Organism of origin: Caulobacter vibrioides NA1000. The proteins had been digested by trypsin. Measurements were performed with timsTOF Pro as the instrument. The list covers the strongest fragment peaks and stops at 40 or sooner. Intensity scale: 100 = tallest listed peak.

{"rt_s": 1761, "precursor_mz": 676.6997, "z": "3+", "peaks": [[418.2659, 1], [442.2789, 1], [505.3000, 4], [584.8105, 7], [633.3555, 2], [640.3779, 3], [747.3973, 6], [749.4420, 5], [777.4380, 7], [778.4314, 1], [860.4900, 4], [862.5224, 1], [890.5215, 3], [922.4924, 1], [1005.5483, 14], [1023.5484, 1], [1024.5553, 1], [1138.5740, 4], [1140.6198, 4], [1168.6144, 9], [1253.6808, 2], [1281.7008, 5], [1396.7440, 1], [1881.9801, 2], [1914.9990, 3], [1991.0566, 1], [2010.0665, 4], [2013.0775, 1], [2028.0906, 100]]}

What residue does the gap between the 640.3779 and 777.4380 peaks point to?
It works out to 137.0601, which fits histidine (H) (residue mass 137.0589).

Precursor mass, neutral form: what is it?
Neutral mass: 2027.077 Da; formula: (m/z − 1.00728) × 3.

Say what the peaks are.
418.2659 [y_4] | 505.3000 [y_5] | 633.3555 [y_6] | 747.3973 [y_7] | 860.4900 [y_8] | 1023.5484 [y_9] | 1138.5740 [y_10] | 922.4924 [y_16++] | 1914.9990 [y_17] | 442.2789 [b_4] | 640.3779 [b_6] | 777.4380 [b_7] | 890.5215 [b_8] | 1005.5483 [b_9] | 1168.6144 [b_10] | 584.8105 [b_10++] | 1281.7008 [b_11] | 1881.9801 [b_17] | 749.4420 [a_7] | 862.5224 [a_8] | 1140.6198 [a_10] | 2028.0906 [parent] | 1024.5553 [y_9 iso1]

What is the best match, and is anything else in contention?
LATRPTHLDYLNQSTGLK
Probability correct: 99%

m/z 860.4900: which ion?
mz=860.4900; ion=y_8; description=the last 8 residues (LNQSTGLK), charge 1+